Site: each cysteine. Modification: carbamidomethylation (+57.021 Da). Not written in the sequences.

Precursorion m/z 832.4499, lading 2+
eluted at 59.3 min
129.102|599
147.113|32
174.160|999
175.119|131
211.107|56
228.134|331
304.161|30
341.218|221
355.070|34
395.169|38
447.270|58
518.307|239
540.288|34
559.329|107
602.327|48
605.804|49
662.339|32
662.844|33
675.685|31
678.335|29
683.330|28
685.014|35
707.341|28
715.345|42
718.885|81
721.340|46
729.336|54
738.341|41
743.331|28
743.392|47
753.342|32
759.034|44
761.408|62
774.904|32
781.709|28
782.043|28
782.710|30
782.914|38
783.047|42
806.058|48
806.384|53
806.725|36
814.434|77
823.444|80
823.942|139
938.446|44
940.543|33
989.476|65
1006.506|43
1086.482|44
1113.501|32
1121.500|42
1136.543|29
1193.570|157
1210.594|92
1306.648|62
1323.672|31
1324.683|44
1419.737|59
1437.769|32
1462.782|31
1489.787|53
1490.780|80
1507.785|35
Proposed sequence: VQLIGFGNFEVRER
How sure: 99%
Close rivals: none close
Calculated monoisotopic mass: 1662.8842 Da | Error: +0.6 ppm | Intensity explained: 38% | Bonds covered: 8 of 13 | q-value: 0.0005
Labelled peaks:
b2: 228.134
b3: 341.218
y10-NH3: 1193.570
precursor-NH3 2+: 823.942
y1: 175.119
y4: 559.329
y10: 1210.594
y12 2+: 718.885
precursor-H2O 2+: 823.444
b13 isotope: 1490.780
y8-NH3: 989.476
y11-NH3: 1306.648
y12-NH3: 1419.737
b2-NH3: 211.107
b13: 1489.787
y10 2+: 605.804
y11 isotope: 1324.683
y8: 1006.506
y13 2+: 782.914
y11 2+ isotope: 662.844
y11 2+: 662.339
y11: 1323.672
y2: 304.161
y9-NH3: 1136.543

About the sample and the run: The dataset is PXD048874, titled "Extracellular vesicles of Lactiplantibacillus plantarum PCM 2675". The peptides come from proteins digested with trypsin. Data were collected on Q Exactive HF.